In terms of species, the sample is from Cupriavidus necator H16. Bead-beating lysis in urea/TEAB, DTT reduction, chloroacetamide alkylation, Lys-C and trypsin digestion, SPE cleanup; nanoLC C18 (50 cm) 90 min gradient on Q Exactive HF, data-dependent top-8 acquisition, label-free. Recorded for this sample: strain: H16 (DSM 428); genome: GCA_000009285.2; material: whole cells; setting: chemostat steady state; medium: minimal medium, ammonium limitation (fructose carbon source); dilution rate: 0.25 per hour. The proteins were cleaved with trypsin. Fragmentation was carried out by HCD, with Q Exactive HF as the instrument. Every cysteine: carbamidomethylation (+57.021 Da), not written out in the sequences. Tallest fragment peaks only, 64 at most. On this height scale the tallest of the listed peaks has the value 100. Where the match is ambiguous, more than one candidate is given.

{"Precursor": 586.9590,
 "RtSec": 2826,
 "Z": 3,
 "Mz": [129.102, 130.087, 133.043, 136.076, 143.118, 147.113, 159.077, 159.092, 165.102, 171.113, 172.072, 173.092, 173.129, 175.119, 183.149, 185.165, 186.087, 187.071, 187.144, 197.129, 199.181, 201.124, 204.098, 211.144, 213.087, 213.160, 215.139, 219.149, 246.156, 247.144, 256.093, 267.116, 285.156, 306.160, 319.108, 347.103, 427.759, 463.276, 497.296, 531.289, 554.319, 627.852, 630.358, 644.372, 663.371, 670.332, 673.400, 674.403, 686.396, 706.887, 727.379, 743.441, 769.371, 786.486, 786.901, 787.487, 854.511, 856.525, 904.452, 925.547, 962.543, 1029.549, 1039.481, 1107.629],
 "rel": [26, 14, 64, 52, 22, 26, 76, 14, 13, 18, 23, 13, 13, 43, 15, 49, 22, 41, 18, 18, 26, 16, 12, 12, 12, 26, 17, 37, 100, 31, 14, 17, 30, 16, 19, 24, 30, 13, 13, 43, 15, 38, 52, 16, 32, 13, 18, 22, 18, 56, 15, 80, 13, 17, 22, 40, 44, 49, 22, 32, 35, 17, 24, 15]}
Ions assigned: 133.04: immonium C(cam), 159.08: a_2+, 175.12: y_1+, 187.07: b_2+, 246.16: y_2+, 319.11: a_3+, 347.10: b_3+, 497.30: y_9++, 531.29: y_5+, 554.32: y_11++, 627.85: y_12++, 630.36: y_6+, 663.37: y_13++, 706.89: y_14++, 743.44: y_7+, 786.90: y_15++, 856.53: y_8+, 1107.63: y_11+
First choice: DACSAFGGHIIVGLDAR
P(correct): 0.99
Chemical formula: C75H119N23O24S | Matched intensity: 44% | Bonds covered: 12 of 16 | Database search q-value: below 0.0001 | Source protein: 1-(5-phosphoribosyl)-5-[(5-phosphoribosylamino)methylideneamino] imidazole-4-carboxamide isomerase (hisA, Q0K692) | Protein positions: 117-133 | Species: Cupriavidus necator | Measured neutral mass: 1757.855 Da | Stretches of unproven order: D1-A2, G13-D15